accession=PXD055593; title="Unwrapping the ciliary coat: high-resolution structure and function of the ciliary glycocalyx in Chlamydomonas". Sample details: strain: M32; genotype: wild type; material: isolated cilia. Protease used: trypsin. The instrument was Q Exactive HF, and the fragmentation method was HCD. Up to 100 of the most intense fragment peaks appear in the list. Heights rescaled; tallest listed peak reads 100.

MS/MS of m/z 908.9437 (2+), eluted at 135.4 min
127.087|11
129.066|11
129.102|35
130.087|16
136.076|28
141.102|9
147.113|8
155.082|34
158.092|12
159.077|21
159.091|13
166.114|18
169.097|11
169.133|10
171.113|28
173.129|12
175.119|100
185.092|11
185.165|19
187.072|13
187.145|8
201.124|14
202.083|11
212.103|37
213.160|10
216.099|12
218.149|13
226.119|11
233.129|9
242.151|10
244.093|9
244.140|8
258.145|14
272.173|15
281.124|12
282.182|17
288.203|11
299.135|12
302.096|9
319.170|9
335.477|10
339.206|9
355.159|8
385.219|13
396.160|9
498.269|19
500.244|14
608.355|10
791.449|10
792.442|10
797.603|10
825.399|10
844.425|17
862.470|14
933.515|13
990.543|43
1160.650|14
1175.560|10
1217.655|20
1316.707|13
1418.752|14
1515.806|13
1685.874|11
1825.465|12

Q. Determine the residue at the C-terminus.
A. It is arginine (R).

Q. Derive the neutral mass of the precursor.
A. Taking the proton mass 1.00728 off the m/z and then multiplying by 2 gives 1815.873 Da.

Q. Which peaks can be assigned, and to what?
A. 175.119 y1 +R, 288.203 y2 +L, 791.449 y7, 862.470 y8 +A, 933.515 y9 +A, 990.543 y10 +G, 1160.650 y12 +GL, 1217.655 y13 +G, 1418.752 y16 +GGS, 1515.806 y17 +P, 187.072 b2 +DA, 302.096 b3 +D, 158.092 y1-NH3, 159.077 a2, 202.083 internal GGS, 212.103 internal PGG, 242.151 internal LGA, 299.135 internal PGGS

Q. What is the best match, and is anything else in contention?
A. DADPGGSGGLGAAEFGAVLR [0.99]

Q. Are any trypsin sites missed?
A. No, none.

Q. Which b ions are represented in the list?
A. b2 and b3.

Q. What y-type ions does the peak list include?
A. y1, y2, y7, y8, y9, y10, y12, y13, y16 and y17.

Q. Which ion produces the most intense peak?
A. The ion at m/z 175.119 is y1, corresponding to the last residue (R), charge 1+.